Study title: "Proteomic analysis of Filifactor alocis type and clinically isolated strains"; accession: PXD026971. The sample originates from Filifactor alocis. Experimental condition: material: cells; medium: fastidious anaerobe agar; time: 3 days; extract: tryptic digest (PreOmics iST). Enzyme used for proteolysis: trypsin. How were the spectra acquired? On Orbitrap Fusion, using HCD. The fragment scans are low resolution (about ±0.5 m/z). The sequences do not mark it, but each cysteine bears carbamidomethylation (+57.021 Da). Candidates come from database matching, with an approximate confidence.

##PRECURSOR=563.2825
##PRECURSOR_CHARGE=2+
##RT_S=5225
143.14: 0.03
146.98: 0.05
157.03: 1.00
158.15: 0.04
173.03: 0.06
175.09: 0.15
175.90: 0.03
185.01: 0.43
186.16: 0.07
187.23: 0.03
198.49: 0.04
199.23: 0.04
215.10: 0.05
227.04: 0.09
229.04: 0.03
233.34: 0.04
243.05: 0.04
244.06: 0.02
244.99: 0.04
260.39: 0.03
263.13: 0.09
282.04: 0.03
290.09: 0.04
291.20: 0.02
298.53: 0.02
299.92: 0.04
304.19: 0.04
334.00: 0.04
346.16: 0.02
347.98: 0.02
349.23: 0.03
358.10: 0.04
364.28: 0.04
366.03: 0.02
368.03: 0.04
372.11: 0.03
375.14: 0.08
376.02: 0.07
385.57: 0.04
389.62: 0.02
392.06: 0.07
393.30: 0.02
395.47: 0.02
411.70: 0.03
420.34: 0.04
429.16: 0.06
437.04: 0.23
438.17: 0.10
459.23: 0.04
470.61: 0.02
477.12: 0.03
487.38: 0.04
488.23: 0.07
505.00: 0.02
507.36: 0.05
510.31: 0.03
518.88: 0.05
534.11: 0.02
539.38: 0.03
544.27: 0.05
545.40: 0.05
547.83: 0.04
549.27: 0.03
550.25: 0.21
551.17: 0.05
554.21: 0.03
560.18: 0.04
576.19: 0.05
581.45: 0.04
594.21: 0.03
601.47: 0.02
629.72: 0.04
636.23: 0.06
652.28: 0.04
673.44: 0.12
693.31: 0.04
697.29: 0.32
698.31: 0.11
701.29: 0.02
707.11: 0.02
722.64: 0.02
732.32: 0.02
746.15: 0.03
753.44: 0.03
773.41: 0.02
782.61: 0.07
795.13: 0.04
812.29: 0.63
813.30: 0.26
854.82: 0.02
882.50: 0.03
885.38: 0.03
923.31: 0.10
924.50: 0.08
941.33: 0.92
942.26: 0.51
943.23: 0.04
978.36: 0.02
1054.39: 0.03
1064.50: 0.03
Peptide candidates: {"ALEDFLFDR": "high, 99%"}
Calculated mass: 1124.5502 Da
Precursor mass error: +0.2 ppm
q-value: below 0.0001
Organism: Filifactor alocis
Precursor neutral mass: 1124.550 Da
Interpreted peaks: a2 or y1-H2O 157.03 | y1 175.09 | b2 185.01 | y2 290.09 | b4 429.16 | y3 437.04 | y4 550.25 | y4 isotope 551.17 | b5 576.19 | y5 697.29 | y5 isotope 698.31 | y6 812.29 | y6 isotope 813.30 | y7-H2O 923.31 | y7 941.33 | y7 isotope 942.26 | y8 1054.39